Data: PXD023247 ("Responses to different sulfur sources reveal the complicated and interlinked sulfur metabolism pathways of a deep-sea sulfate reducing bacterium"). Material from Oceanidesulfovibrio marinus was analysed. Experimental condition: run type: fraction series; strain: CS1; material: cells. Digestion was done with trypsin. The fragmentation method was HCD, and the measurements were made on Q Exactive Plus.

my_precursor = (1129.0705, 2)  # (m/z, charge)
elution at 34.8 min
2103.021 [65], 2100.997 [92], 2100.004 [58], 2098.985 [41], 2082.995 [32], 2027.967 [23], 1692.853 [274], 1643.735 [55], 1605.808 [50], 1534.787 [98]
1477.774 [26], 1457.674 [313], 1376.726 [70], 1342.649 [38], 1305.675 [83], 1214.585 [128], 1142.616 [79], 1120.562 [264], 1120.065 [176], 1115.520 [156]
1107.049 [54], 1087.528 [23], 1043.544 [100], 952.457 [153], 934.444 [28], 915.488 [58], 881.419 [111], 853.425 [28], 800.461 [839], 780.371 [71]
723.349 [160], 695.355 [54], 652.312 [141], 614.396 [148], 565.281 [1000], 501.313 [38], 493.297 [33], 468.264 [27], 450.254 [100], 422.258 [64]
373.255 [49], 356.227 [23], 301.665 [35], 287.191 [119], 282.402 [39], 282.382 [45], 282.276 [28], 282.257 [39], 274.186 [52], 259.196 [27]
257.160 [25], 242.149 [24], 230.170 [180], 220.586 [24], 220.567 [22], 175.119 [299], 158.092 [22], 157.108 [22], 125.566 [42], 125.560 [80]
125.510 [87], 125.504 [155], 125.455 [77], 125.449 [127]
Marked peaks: {"175.119": "y1", "274.186": "y2", "373.255": "y3", "501.313": "y4", "614.396": "y5", "800.461": "y7", "915.488": "y8", "1043.544": "y9", "1142.616": "y10", "1305.675": "y11", "1376.726": "y12", "1477.774": "y13", "1534.787": "y14", "1605.808": "y15", "1692.853": "y16", "287.191": "b1", "450.254": "b2", "565.281": "b3", "652.312": "b4", "723.349": "b5", "780.371": "b6", "881.419": "b7", "952.457": "b8", "1115.520": "b9", "1214.585": "b10", "1342.649": "b11", "1457.674": "b12", "1643.735": "b14", "157.108": "y1-H2O", "158.092": "y1-NH3", "257.160": "y2-NH3", "356.227": "y3-NH3", "934.444": "b8-H2O", "259.196": "a1", "422.258": "a2", "695.355": "a5", "853.425": "a7", "1087.528": "a9", "1120.065": "precursor-H2O²⁺", "1120.562": "precursor-NH3²⁺", "242.149": "LQ internal", "230.170": "cleaved tag"}
Hits: {"(tmt)-GYDSAGTAYVQDGELQVVR": 0.99}
Molecular formula: C95[13C]4H154N25[15N]O34
Error: +1.7 ppm
Share of listed intensity explained: 82%
Protein match: Glutamine--fructose-6-phosphate aminotransferase [isomerizing] (glmS, A0ABX6NHY8)
Taxon: Oceanidesulfovibrio marinus
Order not fixed by the main ion series: G13-E14